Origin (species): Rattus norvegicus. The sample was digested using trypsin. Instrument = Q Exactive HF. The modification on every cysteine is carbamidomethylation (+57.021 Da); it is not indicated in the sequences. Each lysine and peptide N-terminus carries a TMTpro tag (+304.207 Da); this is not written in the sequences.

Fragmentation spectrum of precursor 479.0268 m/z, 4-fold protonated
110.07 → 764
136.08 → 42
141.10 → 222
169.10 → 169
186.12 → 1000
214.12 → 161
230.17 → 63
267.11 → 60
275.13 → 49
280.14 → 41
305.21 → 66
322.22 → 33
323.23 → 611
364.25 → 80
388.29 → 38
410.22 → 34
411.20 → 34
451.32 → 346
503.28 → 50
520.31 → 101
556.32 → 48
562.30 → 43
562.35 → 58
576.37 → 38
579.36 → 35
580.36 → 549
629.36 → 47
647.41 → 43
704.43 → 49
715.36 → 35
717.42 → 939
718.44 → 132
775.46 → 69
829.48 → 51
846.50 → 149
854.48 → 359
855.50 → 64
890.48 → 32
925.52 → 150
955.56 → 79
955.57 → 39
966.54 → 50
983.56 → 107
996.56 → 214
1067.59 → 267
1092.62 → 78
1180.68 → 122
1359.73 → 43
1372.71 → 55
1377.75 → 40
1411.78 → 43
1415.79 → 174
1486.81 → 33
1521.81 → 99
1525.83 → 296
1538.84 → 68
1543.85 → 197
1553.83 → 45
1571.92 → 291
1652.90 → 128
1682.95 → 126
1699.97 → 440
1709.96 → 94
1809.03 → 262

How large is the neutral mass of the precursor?
Neutral mass = 4 × (m/z − 1.00728) = 1912.078 Da.

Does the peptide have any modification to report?
No, nothing to report.

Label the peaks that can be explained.
717.42  y3
110.07  imm. H
580.36  y2
854.48  y4
451.32  y1
1067.59  y7
996.56  y6
214.12  int. AAA
925.52  y5
846.50  b5
1180.68  y8
305.21  tag ion
562.35  y2-H2O
829.48  b5-NH3
629.36  b3-NH3
280.14  int. AAH
1377.75  y10-H2O

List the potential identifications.
1. NVQSLAAAHHEK - 99%

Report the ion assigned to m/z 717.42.
The ion y3 gives the peak at m/z 717.42; it corresponds to the last 3 residues (HEK), charge 1+.

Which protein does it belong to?
Spectrin alpha chain, erythrocytic 1 (Spta1, D4A678), residues 1695 to 1706 (not unique: other genes encoding it, 1).

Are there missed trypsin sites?
No missed sites.